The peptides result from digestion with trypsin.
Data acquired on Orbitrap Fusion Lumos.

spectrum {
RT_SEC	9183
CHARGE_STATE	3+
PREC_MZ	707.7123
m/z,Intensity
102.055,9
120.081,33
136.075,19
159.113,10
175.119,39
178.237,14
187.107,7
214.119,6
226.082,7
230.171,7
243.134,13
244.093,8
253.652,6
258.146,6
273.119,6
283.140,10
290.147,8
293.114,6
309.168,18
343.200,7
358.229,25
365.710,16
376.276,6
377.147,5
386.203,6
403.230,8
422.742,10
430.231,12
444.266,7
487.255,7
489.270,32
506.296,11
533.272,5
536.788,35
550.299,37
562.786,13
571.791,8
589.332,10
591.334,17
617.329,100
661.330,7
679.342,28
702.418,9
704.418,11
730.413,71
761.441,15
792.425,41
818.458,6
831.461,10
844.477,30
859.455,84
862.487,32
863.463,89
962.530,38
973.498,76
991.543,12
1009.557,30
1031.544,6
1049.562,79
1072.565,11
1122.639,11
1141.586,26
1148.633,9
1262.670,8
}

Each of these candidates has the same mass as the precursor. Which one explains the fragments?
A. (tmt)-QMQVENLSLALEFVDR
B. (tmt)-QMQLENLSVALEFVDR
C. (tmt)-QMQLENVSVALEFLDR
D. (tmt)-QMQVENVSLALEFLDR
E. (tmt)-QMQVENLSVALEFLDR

C, which is (tmt)-QMQLENVSVALEFLDR. Matching b and y ions: 8 for A, 10 for B, 18 for C, 10 for D and 13 for E.

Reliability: 0.99
Fragment ions:
102.055	immonium E
120.081	immonium F
159.113	internal VS-CO
175.119	y1
187.107	internal VS
214.119	internal NV
226.082	internal EN-H2O
230.171	cleaved tag
243.134	internal LE
244.093	internal EN
258.146	internal SVA
273.119	y2-NH3
290.147	y2
358.229	b1
386.203	y3-NH3
403.230	y3
489.270	b2
533.272	y4-NH3
550.299	y4
589.332	a3
617.329	b3
661.330	y5-H2O
679.342	y5
702.418	a4
730.413	b4
792.425	y6
831.461	a5
859.455	b5
863.463	y7
962.530	y8
973.498	b6
1031.544	y9-H2O
1049.562	y9
1072.565	b7
1141.586	b8-H2O
1148.633	y10
1262.670	y11